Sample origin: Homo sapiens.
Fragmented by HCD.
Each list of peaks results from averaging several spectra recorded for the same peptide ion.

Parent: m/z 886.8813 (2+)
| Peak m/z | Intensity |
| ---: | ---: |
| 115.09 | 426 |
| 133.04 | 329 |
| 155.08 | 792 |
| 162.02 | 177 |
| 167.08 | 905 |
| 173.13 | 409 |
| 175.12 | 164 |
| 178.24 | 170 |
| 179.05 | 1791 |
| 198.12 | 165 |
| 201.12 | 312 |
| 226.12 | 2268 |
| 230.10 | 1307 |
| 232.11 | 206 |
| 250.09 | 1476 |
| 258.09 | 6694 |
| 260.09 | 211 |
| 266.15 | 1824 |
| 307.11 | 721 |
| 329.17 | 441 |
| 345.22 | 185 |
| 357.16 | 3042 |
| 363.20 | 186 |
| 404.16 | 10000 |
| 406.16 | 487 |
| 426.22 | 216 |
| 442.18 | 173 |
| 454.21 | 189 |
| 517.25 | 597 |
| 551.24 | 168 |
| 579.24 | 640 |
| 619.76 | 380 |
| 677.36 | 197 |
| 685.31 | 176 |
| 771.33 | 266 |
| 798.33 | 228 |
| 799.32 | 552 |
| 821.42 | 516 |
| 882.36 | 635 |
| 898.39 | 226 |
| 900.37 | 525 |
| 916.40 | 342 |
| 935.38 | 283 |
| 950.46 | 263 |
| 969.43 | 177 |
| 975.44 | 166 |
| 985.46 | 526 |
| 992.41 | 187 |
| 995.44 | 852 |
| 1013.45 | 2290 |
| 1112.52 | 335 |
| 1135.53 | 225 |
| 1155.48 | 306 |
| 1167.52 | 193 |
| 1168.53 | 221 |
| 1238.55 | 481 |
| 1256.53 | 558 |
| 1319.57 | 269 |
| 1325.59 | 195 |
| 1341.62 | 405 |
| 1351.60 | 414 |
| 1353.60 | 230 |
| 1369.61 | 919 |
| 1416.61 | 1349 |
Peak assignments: y1 +C(cam) at 179.05, y2 +A at 250.09, y3 +G at 307.11, y4 +P at 404.16, y5 +L at 517.25, y9 at 975.44, y12 +PSC(cam) at 1319.57, y13 +P at 1416.61, b2 +PC(cam) at 258.09, b3 +V at 357.16, b4 +P at 454.21, b7 +PSC(cam) at 798.33, b8 +H at 935.38, b9 +G at 992.41, b10 +Y at 1155.48, b11 +T at 1256.53, b12 +L at 1369.61, b12++ at 685.31, b11-H2O++ at 619.76, b12-H2O at 1351.60, a2 at 230.10, a3 at 329.17, a4 at 426.22, a12 at 1341.62, int(PG) at 155.08, int(PGA) at 226.12, int(PPSC(cam)) at 442.18, int(PPSC(cam)H) at 579.24, imm C(cam) at 133.04
Matches:
- PC(cam)VPPSC(cam)HGYTLPGAC(cam) | very high
Modifications: carbamidomethylation on C2, carbamidomethylation on C7 and carbamidomethylation on C16
Elemental formula: C75H113N21O23S3
Calculated mass: 1771.7480 Da
Matched intensity: 70%
Order not shown by the fragments: P1-C2, P5-C7